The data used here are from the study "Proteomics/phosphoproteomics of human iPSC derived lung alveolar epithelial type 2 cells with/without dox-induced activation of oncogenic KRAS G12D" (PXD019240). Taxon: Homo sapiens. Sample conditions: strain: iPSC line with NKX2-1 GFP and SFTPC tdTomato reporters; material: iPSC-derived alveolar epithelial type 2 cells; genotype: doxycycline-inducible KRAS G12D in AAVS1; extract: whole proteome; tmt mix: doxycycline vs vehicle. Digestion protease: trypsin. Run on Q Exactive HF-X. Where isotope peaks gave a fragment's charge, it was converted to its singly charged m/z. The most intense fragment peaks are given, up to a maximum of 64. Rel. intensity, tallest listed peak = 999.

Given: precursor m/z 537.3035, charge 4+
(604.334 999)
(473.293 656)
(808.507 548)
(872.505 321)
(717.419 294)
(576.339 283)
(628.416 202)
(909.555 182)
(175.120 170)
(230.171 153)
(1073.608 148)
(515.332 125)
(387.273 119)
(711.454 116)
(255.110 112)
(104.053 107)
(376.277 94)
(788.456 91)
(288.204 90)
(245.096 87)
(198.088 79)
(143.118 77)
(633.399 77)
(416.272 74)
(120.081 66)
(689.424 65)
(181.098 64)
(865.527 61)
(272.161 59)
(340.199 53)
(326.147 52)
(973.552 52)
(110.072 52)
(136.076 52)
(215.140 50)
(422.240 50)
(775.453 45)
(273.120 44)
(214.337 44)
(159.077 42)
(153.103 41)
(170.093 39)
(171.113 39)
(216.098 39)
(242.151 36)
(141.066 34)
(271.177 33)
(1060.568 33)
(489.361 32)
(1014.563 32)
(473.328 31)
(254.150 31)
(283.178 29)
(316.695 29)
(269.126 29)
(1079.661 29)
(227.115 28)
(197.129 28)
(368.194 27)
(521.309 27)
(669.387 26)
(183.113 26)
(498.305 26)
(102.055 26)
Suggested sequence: [TMT6plex]-SVGMIAGGTGITPM[Oxidation]LQVIR
How sure: confident
Lower-ranked matches: nothing close
PTMs: a TMT 6/10/11-plex tag on the N-terminus and oxidation on M14; Chemical formula: C90[13C]4H165N24[15N]O27S2; Theoretical neutral mass: 2145.1853 Da; Explained intensity: 83%; Bonds covered: 14 of 18; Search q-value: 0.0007; Protein: NADH-cytochrome b5 reductase 3 (CYB5R3, P00387); Protein positions: 174-192; Taxon: Homo sapiens
Ions assigned:
(604.334 999) b4
(473.293 656) b3
(808.507 548) y7-CH4SO
(872.505 321) y7
(717.419 294) b5
(576.339 283) a4
(628.416 202) y5
(909.555 182) y8-CH4SO
(175.120 170) y1
(230.171 153) intact tag
(1073.608 148) prec^2
(515.332 125) y4
(387.273 119) y3
(711.454 116) y6-CH4SO
(255.110 112) ?
(104.053 107) imm(M)
(376.277 94) ?
(788.456 91) b6
(288.204 90) y2
(245.096 87) int(PM[Oxidation])
(198.088 79) int(GGT-H2O)
(143.118 77) int(GI-CO)
(633.399 77) ?
(416.272 74) b2
(120.081 66) ?
(689.424 65) a5
(181.098 64) ?
(865.527 61) ?
(272.161 59) int(TGI)
(340.199 53) ?
(326.147 52) ?
(973.552 52) y8
(110.072 52) ?
(136.076 52) ?
(215.140 50) int(IT)
(422.240 50) ?
(775.453 45) y6
(273.120 44) int(GGTG)
(214.337 44) ?
(159.077 42) int(GT)
(153.103 41) ?
(170.093 39) ?
(171.113 39) int(GI)
(216.098 39) int(GGT)
(242.151 36) int(LQ)
(141.066 34) int(GT-H2O)
(271.177 33) y2-NH3
(1060.568 33) b10
(489.361 32) ?
(1014.563 32) ?
(473.328 31) ?
(254.150 31) int(TGI-H2O)
(283.178 29) ?
(316.695 29) ?
(269.126 29) ?
(1079.661 29) y10-CH4SO
(227.115 28) ?
(197.129 28) int(IT-H2O)
(368.194 27) ?
(521.309 27) prec-CH4SO^4
(669.387 26) ?
(183.113 26) ?
(498.305 26) y4-NH3
(102.055 26) ?